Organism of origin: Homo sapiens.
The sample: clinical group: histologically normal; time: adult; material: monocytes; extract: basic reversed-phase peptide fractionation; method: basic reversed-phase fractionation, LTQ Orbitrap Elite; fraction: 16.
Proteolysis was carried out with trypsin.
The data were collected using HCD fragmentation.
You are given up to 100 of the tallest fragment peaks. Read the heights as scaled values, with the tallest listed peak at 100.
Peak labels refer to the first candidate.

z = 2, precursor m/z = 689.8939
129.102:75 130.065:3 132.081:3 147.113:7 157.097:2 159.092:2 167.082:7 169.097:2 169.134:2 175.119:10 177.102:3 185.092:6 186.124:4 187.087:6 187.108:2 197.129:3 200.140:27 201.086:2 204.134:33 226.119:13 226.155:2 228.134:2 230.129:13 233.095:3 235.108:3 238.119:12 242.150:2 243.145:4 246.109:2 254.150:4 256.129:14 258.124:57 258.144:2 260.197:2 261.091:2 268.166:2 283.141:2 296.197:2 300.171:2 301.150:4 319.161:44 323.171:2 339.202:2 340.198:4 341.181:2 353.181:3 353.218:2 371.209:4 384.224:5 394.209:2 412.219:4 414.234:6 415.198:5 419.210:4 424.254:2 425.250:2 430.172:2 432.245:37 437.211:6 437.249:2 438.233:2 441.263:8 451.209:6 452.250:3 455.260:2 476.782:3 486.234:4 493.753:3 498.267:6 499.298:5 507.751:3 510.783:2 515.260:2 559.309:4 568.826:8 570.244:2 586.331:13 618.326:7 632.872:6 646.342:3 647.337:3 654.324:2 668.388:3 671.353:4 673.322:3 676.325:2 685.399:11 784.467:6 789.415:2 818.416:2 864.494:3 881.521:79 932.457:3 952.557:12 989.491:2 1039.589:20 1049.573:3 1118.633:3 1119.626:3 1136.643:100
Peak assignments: y1 175.119; b2-NH3 226.119; int(PSA-H2O) 238.119; b2 243.145; int(PSA) 256.129; int(APV) 268.166; int(PVV) 296.197; b3-NH3 323.171; b3 340.198; int(VSGP) 341.181; int(PSAP) 353.181; y8-NH3^2 384.224; y4-NH3 425.250; y9^2 441.263; int(PSAPV) 452.250; y10^2 476.782; b5 498.267; y5 499.298; y12^2 568.826; y6 586.331; y13^2 632.872; y7 685.399; y8 784.467; y9-NH3 864.494; y9 881.521; y10 952.557; y11 1039.589; y12-H2O 1118.633; y12 1136.643
Possible peptides:
* (carb)-AKPSAPVVSGPAVR (0.99)
Modified residues: carbamylation on the N-terminus | Formula: C60H103N19O18 | Theoretical neutral mass: 1377.7728 Da | Precursor error: +0.3 ppm | Cleavages seen: 10 of 13 | Protein match: Signal-regulatory protein beta-1 (SIRPB1, O00241) | Organism: Homo sapiens | Observed mass: 1377.773 Da